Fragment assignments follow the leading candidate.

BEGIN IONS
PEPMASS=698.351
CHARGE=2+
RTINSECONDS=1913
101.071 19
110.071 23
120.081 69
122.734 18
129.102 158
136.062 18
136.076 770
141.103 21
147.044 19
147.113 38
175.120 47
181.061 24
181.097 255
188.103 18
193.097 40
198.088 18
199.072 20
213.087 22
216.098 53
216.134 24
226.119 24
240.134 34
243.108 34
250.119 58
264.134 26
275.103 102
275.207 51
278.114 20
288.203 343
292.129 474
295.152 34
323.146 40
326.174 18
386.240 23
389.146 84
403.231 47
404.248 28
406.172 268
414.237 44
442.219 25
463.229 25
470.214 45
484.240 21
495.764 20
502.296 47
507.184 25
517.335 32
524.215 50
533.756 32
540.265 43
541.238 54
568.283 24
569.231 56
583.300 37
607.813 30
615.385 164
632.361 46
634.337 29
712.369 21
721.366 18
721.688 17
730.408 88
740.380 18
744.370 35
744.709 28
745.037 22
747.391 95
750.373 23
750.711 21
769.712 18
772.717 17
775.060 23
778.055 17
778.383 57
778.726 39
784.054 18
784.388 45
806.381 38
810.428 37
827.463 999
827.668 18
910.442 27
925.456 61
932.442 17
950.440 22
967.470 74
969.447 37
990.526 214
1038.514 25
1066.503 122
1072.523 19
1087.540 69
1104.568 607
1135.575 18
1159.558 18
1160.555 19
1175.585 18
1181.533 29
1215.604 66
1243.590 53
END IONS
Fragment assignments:
y(1) +R: 175.120
y(2) +L: 288.203
y(3) +D: 403.231
y(4) +V: 502.296
y(5) +I: 615.385
y(6) +D: 730.408
y(7) +P: 827.463
y(7)^2: 414.237
y(8) +Y: 990.526
y(8)^2: 495.764
y(9) +N: 1104.568
b(2) +YQ: 292.129
b(3) +N: 406.172
b(4) +Y: 569.231
y(7)-NH3: 810.428
y(9)-NH3: 1087.540
y(10)-NH3: 1215.604
y(10)-H2O^2: 607.813
b(2)-NH3: 275.103
b(3)-NH3: 389.146
a(2): 264.134
a(4): 541.238
int(PD): 213.087
int(QN): 243.108
int(NY-CO): 250.119
int(NY): 278.114
int(PDI): 326.174
int(PDIVD): 540.265
imm Q: 101.071
imm Y: 136.076
Plausible peptides:
* YQNYPDIVDLR, 0.99
PTMs: none
Calculated monoisotopic mass: 1394.6830 Da
Intensity explained: 65%
Observed mass: 1394.687 Da
Stretches of unproven order: Y1-Q2

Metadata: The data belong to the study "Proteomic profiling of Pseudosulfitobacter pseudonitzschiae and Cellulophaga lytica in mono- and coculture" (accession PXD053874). The study covers Cellulophaga lytica and Pseudosulfitobacter pseudonitzschiae. Sample conditions: material: cells from agar colonies; medium: RMAR agar (1.2% agar). Digest: trypsin. The instrument in this experiment was Orbitrap Exploris 480; ions were fragmented by HCD.